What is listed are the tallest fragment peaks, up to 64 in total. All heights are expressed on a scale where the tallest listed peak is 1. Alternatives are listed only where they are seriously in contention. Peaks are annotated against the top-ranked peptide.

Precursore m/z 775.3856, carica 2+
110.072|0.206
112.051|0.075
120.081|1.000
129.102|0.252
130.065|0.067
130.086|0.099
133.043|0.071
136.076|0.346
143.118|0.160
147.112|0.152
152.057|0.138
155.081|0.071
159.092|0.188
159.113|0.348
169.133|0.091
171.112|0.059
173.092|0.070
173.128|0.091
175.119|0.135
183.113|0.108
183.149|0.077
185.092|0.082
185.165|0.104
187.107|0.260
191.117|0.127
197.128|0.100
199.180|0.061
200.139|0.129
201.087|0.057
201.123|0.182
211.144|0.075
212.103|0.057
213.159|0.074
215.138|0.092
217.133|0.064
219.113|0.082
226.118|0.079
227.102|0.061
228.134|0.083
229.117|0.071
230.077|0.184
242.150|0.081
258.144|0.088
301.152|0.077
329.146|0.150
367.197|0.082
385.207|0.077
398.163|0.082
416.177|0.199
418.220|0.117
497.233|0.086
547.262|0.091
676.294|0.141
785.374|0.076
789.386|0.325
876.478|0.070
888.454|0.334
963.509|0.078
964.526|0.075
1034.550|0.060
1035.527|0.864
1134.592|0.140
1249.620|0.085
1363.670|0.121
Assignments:
175.119 → y1 +R
418.220 → y3 +WG
547.262 → y4 +E
676.294 → y5 +E
789.386 → y6 +I
888.454 → y7 +V
1035.527 → y8 +F
1134.592 → y9 +V
1249.620 → y10 +D
1363.670 → y11 +N
187.107 → b2 +SV
301.152 → b3 +N
416.177 → b4 +D
398.163 → b4-H2O
497.233 → b5-H2O
159.113 → a2
185.165 → int(VI-CO)
213.159 → int(VI)
230.077 → int(ND)
329.146 → int(VND)
120.081 → imm. F
159.092 → imm. W
ID: SVNDVFVIEEWGR, probability 0.99
Calculated mass: 1548.7573 Da
Mass error: -0.4 ppm
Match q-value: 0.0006
Source protein: Peroxiredoxin-5, mitochondrial (Prdx5, P99029)
Protein's organism: Mus musculus
Measured neutral mass: 1548.757 Da
Specificity: one end was not made by the enzyme
Order not shown by the fragments: S1-V2, W11-G12

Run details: The sample material stems from Mus musculus. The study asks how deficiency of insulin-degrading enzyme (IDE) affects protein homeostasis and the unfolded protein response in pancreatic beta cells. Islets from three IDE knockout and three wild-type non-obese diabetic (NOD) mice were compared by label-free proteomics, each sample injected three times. Conditions of this sample: strain: NOD; material: pancreatic islets. Enzymatic digestion was performed using trypsin. Mass spectrometer: timsTOF. Fragments with a clear isotope pattern were recalculated as singly charged ions.